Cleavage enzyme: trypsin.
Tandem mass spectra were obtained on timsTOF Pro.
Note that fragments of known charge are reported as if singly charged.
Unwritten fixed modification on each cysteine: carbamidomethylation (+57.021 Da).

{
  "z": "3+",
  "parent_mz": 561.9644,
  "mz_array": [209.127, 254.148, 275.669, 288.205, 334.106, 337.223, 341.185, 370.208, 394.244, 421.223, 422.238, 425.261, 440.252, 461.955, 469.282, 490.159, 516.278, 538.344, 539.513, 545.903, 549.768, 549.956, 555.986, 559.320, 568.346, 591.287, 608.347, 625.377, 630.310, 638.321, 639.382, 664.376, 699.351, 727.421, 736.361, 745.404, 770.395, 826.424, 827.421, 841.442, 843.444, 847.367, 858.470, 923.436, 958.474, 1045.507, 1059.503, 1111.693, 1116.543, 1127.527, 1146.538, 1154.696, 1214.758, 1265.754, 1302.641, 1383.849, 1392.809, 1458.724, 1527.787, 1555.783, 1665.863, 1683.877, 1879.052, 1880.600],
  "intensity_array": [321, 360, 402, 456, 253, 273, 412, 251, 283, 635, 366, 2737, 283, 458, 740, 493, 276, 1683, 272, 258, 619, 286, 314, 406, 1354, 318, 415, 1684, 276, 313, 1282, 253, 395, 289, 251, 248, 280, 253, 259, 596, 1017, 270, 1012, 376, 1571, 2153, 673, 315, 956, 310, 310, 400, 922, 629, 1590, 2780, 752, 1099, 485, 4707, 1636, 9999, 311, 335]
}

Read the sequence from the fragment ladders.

The neutral mass is 1682.871 Da for the 3+ precursor at m/z 561.9644.

Reading from the C-terminal end, the y series starts at water plus a proton (19.018):
y2 288.205: +269.187 = a gap that may be L/I + R (this step gives no order)
y3 425.261: +137.056 = H
y4 538.344: +113.083 = L/I
y5 625.377: +87.033 = S
y(n) 843.444: +218.067 = a gap that may be A + M(+15.99), or M + S (this step gives no order)
y(n) 958.474: +115.030 = D
y(n) 1045.507: +87.033 = S
y(n) 1116.543: +71.036 = A
y(n) 1302.641: +186.098 = a gap that may be W, or S + V (this step gives no order)
y(n) 1458.724: +156.083 = a gap that may be R, or G + V (this step gives no order)
y(n) 1555.783: +97.059 = P
The gap from the last y ion to the whole peptide (MH+) is 128.10, which corresponds to K

b series, N-terminal end first, starting from the mass of a proton (1.007):
b(n) 469.282: +468.275 = an unassigned stretch
b(n) 568.346: +99.064 = V
b(n) 639.382: +71.036 = A
b(n) 841.442: +202.060 = a gap that may be A + M, or D + S (this step gives no order)
b(n) 1059.503: +218.061 = a gap that may be A + M(+15.99), or M + S (this step gives no order)
b(n) 1146.538: +87.035 = S

Between the cleavages of b 469.282 and y 1302.641, by the precursor mass: 87.04 = S

Combined: KP[156.083]SVASD[218.061]SLH[269.187]. These steps give only the mass of each gap. Each L may be isoleucine.

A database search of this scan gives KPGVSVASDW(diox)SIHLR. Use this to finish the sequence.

156.083 = GV (calculated 156.090)
218.061 = W(diox) (calculated 218.069)
269.187 = LR (calculated 269.185)
Total: 1682.874 Da calculated, 1682.871 Da from the precursor.

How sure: strong
Annotated peaks: 209.127 b2-NH3+, 254.148 internal PGV, 275.669 b6-H2O++, 288.205 y2+, 421.223 b9++, 425.261 y3+, 440.252 internal PGVSV, 469.282 b5+, 538.344 y4+, 549.768 y9-H2O++, 568.346 b6+, 608.347 y5-NH3+, 625.377 y5+, 630.310 b12++, 639.382 b7+, 826.424 y6-NH3+, 827.421 y6-NH3+ iso1, 841.442 b9+, 843.444 y6+, 958.474 y7+, 1045.507 y8+, 1059.503 b10+, 1116.543 y9+, 1146.538 b11+, 1302.641 y11+, 1458.724 y13+, 1555.783 y14+, 1683.877 parent+